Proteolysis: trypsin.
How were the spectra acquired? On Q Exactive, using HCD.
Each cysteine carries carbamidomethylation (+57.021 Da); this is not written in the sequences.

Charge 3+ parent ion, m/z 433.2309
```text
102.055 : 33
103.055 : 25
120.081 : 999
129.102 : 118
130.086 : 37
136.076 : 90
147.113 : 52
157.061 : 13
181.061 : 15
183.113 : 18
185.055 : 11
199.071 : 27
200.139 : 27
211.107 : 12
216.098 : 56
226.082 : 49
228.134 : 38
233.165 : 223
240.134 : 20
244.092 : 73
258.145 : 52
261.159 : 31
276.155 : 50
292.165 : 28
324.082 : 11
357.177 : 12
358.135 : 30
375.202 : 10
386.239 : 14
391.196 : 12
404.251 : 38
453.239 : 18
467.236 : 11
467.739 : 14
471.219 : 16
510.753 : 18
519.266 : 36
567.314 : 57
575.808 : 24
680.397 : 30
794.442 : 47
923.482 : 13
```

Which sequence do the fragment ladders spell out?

Neutral precursor mass: 1296.671 Da, from m/z 433.2309 at charge 3+.

Reading the y ions from the C-terminus, with water plus a proton (19.018) as the start:
y1 147.113: +128.095 = K
y2 276.155: +129.042 = E
y3 404.251: +128.096 = K
y4 567.314: +163.063 = Y
y5 680.397: +113.083 = L/I
y6 794.442: +114.045 = N
y7 923.482: +129.040 = E
Interval from the last y ion to the full peptide (MH+): 374.20 = a gap of unknown composition

With a proton (1.007) as the starting point, the b ladder from the N-terminus reads:
b2 261.159: +260.152 = possibly F + L/I (order not shown)
b3 375.202: +114.043 = N

Partial sequence: <260.152>NENLYKEK. Any L could be I.

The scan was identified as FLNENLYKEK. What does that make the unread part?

260.152 = FL (calculated 260.152)
The peptide's calculated mass is 1296.671 Da.

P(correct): 99%
Peak identities: imm(E) at 102.06, imm(F) at 120.08, y1-H2O at 129.10, y1-NH3 at 130.09, imm(Y) at 136.08, y1 at 147.11, int LN-CO at 200.14, int NE-CO at 216.10, int NE-H2O at 226.08, int LN at 228.13, a2 at 233.17, int NE at 244.09, y2-H2O at 258.15, b2 at 261.16, y2 at 276.16, int YK at 292.17, int LNE at 357.18, int NEN at 358.14, b3 at 375.20, y3-H2O at 386.24, int NLY at 391.20, y3 at 404.25, y7-H2O^2 at 453.24, int LNEN at 471.22, y8-NH3^2 at 510.75, y8^2 at 519.27, y4 at 567.31, y9^2 at 575.81, y5 at 680.40, y6 at 794.44, y7 at 923.48